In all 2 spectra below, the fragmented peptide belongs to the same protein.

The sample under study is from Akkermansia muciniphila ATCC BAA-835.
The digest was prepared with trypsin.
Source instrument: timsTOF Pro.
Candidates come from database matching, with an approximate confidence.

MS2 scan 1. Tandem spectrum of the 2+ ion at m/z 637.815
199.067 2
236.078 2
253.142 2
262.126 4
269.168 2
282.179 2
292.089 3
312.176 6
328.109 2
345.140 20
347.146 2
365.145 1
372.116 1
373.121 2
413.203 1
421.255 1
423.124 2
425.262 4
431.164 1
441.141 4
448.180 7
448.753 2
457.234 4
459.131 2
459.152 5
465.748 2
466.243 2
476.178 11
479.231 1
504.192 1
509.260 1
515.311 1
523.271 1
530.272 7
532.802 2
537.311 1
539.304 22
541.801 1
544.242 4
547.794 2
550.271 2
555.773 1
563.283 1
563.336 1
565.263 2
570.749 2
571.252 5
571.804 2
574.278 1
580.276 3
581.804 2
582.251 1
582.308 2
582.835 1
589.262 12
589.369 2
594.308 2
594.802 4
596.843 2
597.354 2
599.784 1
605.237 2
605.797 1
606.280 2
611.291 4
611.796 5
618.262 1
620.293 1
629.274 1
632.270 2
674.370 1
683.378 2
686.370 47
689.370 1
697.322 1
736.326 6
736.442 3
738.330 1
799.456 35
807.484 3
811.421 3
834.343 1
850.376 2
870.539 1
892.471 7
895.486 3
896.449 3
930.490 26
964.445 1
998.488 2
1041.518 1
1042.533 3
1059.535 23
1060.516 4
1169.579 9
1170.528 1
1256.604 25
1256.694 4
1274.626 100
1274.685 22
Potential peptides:
  SQEMLFNIHR (99%)
Peak annotations: 312.176 y2; 425.262 y3; 539.304 y4; 686.370 y5; 799.456 y6; 930.490 y7; 465.748 y7++; 1059.535 y8; 530.272 y8++; 594.308 y9++; 345.140 b3; 476.178 b4; 589.262 b5; 736.326 b6; 850.376 b7; 457.234 y7-NH3++; 1041.518 y8-H2O; 1169.579 y9-H2O; 328.109 b3-NH3; 459.152 b4-NH3; 571.252 b5-H2O; 1274.626 precursor

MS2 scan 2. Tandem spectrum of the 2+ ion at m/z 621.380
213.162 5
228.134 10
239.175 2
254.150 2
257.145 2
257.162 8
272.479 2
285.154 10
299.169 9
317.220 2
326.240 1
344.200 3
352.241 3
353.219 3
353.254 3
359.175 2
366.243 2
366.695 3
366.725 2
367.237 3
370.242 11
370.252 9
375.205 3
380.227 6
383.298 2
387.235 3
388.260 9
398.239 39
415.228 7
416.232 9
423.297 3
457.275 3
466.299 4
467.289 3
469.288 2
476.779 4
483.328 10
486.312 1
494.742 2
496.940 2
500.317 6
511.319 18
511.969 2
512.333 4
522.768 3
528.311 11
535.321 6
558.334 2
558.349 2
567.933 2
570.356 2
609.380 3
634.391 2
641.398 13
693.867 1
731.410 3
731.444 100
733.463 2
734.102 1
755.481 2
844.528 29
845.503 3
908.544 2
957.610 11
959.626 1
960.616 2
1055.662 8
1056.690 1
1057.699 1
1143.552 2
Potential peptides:
  GGAVLIPVFAIGK (99%)
Peak annotations: 317.220 y3; 388.260 y4; 535.321 y5; 634.391 y6; 731.444 y7; 844.528 y8; 957.610 y9; 1056.690 y10; 285.154 b4; 398.239 b5; 511.319 b6; 370.242 y4-H2O; 380.227 b5-H2O; 257.162 a4; 483.328 a6; 228.134 internal GAV; 326.240 internal VLI; 423.297 internal VLIP; 1057.699 y10 13C

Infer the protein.
Beta-lactamase domain protein (Amuc_1883, B2UN86).

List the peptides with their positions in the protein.
GGAVLIPVFAIGK (235-247), SQEMLFNIHR (248-257).

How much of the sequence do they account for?
The protein has 456 residues and they cover 23 of them (5%).